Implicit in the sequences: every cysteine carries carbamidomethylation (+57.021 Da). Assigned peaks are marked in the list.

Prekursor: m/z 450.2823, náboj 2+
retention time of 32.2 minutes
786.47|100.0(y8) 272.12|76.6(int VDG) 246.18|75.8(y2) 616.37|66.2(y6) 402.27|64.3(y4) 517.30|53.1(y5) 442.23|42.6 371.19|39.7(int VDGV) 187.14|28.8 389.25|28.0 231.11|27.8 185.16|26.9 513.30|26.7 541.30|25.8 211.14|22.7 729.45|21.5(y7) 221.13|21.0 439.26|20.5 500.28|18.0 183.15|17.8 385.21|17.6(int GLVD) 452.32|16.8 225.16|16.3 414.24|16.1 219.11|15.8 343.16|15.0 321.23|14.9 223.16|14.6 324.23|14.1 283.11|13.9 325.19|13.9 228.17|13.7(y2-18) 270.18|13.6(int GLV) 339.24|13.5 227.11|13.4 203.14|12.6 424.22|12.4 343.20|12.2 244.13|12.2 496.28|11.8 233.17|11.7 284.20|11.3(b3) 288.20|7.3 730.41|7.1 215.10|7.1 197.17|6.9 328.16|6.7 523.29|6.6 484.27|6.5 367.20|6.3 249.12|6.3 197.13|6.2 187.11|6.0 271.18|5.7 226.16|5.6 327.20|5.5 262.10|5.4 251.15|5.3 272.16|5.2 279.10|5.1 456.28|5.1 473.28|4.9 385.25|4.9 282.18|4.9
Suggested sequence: IGLVDGVVK (confidence 99%)
Formula: C41H74N10O12
Calculated mass: 898.5488 Da
Intensity explained: 45%
Backbone bonds with an ion: 6 of 8
Measured neutral mass: 898.550 Da
Residues the ladder does not order: G6-V7, V8-K9

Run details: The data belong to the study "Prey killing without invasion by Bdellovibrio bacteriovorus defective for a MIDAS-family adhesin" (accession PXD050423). Recorded for this sample: organism: Escherichia coli prey with Bdellovibrio bacteriovorus predator; strain: B. bacteriovorus HD100 Δbd0875 on E. coli S17-1; material: empty bdelloplasts enriched by Percoll gradient; genotype: predator deletion of bd0875 (MIDAS adhesin). The digestion used trypsin. Spectra were recorded on Q Exactive using HCD fragmentation.